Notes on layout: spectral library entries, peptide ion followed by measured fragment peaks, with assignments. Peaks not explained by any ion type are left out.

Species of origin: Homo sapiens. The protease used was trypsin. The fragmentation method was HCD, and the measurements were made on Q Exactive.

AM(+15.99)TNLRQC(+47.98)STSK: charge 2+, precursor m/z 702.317
129.1026 47 y1-18
130.0865 22 y1-17
147.1131 73 y1
155.0817 10 b2-64
216.0978 5 int TN
216.1346 13 y2-18
219.0800 62 b2
234.1452 100 y2
256.1292 7 b3-64
285.1679 6 int RQ
320.1258 9 b3
335.1935 86 y3
404.2144 7 y4-18
422.2243 50 y4
485.2841 5 int TNLR
547.2530 6 b5
573.2167 26 y5
584.2776 8 y10-18(2+)
584.7700 5 y10-17(2+)
593.2810 7 y10(2+)
639.3598 22 b6-64
670.3167 15 precursor-64(2+)
683.2647 8 y6-18
684.2421 5 y6-17
767.4178 5 b7-64
803.4230 9 a7
831.4143 24 b7
857.3766 41 y7
970.4689 18 y8
1051.4347 5 b9-18
1067.4807 5 y9-17
1084.5009 26 y9
1167.5372 5 y10-18
1168.5291 9 y10-17
1185.5559 44 y10
Assignment confidence: high, 90%